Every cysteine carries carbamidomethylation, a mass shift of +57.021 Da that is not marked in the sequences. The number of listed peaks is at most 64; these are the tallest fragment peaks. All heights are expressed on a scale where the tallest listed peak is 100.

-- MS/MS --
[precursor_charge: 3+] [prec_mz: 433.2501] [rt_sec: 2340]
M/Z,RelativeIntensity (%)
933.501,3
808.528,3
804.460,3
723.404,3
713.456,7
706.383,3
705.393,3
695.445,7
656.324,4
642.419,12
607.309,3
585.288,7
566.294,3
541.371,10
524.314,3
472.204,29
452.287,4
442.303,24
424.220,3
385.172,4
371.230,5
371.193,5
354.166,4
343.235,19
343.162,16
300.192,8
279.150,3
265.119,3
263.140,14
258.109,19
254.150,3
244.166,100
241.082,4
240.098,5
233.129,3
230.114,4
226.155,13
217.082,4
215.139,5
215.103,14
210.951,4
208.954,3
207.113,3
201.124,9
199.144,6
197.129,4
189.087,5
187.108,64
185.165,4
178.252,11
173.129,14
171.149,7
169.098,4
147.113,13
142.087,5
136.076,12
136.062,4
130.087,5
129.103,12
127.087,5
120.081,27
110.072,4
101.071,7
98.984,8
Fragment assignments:
244.166	y2+
187.108	a2+
472.204	b4+
442.303	y4+
343.235	y3+
258.109	internal QE
343.162	b3+
173.129	internal TV-CO
215.103	b2+
226.155	y2-H2O+
147.113	y1+
642.419	y6+
129.103	y1-H2O+
541.371	y5+
201.124	internal TV
300.192	internal TVV
585.288	b5+
695.445	y7-H2O+
101.071	Q immonium
171.149	internal VV-CO
713.456	y7+
199.144	internal VV
130.087	y1-NH3+
371.193	internal QEI
240.098	internal QE-H2O
371.230	internal ATVV
230.114	internal QE-CO
197.129	internal VP
656.324	b6+
808.528	y8-H2O+
Best candidate: DVQEIATVVVPK, high, 99%
Calculated monoisotopic mass: 1296.7289 Da | Mass error: -0.3 ppm | Intensity explained: 72% | Cleavages seen: 10 of 11 | Precursor neutral mass: 1296.728 Da | Order not shown by the fragments: D1-V2

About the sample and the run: The sample was taken from Homo sapiens. Experimental condition: material: cell lysate affinity pull-down; extract: anti-HA pull-down. Proteolysis was carried out with trypsin. Instrument used: Orbitrap Fusion Lumos. Fragmentation used: HCD.